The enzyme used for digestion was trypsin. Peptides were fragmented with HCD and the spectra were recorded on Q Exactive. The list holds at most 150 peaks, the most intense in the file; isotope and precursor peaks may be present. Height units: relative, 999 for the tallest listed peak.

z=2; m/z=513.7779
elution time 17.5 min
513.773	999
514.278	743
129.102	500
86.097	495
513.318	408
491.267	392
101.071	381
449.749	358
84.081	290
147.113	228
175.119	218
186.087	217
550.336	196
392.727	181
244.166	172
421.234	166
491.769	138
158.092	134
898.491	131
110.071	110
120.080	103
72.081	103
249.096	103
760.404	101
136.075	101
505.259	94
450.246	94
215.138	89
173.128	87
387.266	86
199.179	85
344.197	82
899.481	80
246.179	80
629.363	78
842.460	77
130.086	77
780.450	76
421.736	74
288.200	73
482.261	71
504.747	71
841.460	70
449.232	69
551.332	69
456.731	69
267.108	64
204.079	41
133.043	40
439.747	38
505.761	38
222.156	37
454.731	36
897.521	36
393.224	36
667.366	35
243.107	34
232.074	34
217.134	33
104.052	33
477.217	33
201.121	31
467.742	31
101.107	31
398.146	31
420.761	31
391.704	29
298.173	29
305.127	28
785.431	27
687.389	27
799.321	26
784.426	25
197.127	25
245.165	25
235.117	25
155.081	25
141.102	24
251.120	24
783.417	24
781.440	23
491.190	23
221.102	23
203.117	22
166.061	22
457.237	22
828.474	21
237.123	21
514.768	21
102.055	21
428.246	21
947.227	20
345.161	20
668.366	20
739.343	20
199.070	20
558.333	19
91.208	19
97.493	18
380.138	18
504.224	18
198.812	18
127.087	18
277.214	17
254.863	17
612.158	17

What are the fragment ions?
175.119  y1
288.200  y2
387.266  y3
550.336  y4
687.389  y5
344.197  y5++
784.426  y6
392.727  y6++
841.460  y7
421.234  y7++
898.491  y8
449.749  y8++
186.087  b2
243.107  b3
477.217  b5
739.343  b7
101.071  a1
158.092  a2
505.259  parent-NH3++
513.773  parent++
127.087  internal GP-CO
155.081  internal GP
235.117  internal PH
72.081  V immonium
86.097  L/I immonium
110.071  H immonium
136.075  Y immonium
421.736  y7++ isotope
505.761  parent-NH3++ isotope
514.278  parent++ isotope

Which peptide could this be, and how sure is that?
(+57.02)-AGGPHYVLR
Confidence: 0.85
Next best: none

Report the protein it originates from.
Multifunctional fusion protein (PSYICH_LOCUS15693, A0A9P0GGQ2), residues 536 to 544.

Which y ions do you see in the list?
y1, y2, y3, y4, y5, y6, y7 and y8.